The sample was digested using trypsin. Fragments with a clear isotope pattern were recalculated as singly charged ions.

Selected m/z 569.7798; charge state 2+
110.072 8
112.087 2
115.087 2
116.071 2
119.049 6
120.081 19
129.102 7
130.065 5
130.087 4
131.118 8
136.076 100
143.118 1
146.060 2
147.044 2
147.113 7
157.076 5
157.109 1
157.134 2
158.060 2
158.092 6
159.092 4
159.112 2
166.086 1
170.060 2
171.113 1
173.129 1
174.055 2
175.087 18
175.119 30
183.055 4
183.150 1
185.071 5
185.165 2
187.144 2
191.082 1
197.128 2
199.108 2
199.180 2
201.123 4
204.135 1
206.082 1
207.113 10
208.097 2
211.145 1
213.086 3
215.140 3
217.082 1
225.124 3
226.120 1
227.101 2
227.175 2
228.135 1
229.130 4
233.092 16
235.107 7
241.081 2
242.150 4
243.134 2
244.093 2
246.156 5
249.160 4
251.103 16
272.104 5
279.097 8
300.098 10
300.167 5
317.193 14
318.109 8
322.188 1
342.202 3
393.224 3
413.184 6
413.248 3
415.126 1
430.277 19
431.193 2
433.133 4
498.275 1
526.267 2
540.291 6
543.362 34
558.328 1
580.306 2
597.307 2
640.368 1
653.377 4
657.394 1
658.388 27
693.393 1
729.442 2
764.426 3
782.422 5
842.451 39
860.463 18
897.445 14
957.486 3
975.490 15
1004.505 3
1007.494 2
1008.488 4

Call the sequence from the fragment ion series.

Neutral precursor mass: 1137.545 Da, from m/z 569.7798 at charge 2+.

Beginning at water plus a proton (19.018), read the y ions from the C-terminus:
y1 175.119: +156.101 = R
y2 246.156: +71.037 = A
y3 317.193: +71.037 = A
y4 430.277: +113.084 = L/I
y5 543.362: +113.085 = L/I
y6 658.388: +115.026 = D
y? 860.463: +202.075 = possibly A + M, or D + S
y? 975.490: +115.027 = D
Final y -> MH+: 163.06 = Y

Partial sequence: YD{202.075}DLLAAR. Read L as L or I.

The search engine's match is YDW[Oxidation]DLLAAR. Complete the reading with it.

202.075: W[Oxidation], 202.074 by calculation
Whole peptide: calculated 1137.545 Da, measured 1137.545.

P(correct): 0.90
Peak identities: 112.087 imm R-NH3; 136.076 imm Y; 157.109 y(1)-H2O; 158.092 y(1)-NH3; 159.092 imm W; 175.119 y(1); 199.180 LL-CO internal; 227.175 LL internal; 229.130 y(2)-NH3; 246.156 y(2); 251.103 a(2); 279.097 b(2); 300.167 y(3)-NH3; 317.193 y(3); 318.109 DW[Oxidation] internal; 342.202 DLL internal; 413.248 y(4)-NH3; 430.277 y(4); 431.193 W[Oxidation]DL internal; 433.133 DW[Oxidation]D internal; 543.362 y(5); 658.388 y(6); 842.451 y(7)-H2O; 860.463 y(7); 957.486 y(8)-H2O; 975.490 y(8)